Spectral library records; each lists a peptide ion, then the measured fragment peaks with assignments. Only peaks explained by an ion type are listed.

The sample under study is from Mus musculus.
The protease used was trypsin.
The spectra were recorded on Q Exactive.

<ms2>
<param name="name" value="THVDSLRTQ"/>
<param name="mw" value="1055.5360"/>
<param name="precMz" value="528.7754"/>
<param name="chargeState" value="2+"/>
<masses>86.097 110.072 209.140 221.103 237.135 239.114 338.183 387.200 478.253 517.310 604.342 701.355 719.367 800.419 818.436</masses>
<heights>18 27 26 12 23 227 59 15 165 24 439 35 728 50 1000</heights>
<annotation>"imm. L/I" "imm. H" "HV-CO internal" "b2-H2O" "HV internal" "b2" "b3" "y3-NH3" "y8^2+" "y4" "y5" "y6-H2O" "y6" "y7-H2O" "y7"</annotation>
</ms2>
Estimated confidence: 99%

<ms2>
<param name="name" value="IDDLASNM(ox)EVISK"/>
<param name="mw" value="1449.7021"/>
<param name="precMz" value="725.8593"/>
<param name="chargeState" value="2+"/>
<masses>201.124 229.118 234.145 300.156 326.135 344.145 347.230 376.153 391.128 415.182 429.236 446.298 478.161 490.194 575.344 658.378 722.372 772.420 836.423 859.454 905.444 923.451 930.490 976.475 994.489 1040.497 1043.579 1107.570 1158.607 1205.579 1222.602 1273.624 1337.631</masses>
<heights>108 131 134 35 30 754 132 45 43 138 101 113 118 65 81 67 100 171 171 824 92 974 857 63 1000 35 134 139 296 36 271 270 232</heights>
<annotation>"a2" "b2" "y2" "DLA internal" "b3-H2O" "b3" "y3" "M(ox)EV internal" "NM(ox)E internal" "DDLA internal" "EVIS internal" "y4" "SNM(ox)E internal" "NM(ox)EV internal" "y5" "y6-CH4SO" "y6" "y7-CH4SO" "y7" "y8-CH4SO" "y8-H2O" "y8" "y9-CH4SO" "y9-H2O" "y9" "b10-CH4SO" "y10-CH4SO" "y10" "y11-CH4SO" "y11-NH3" "y11" "y12-CH4SO" "y12"</annotation>
</ms2>
Estimated confidence: 99%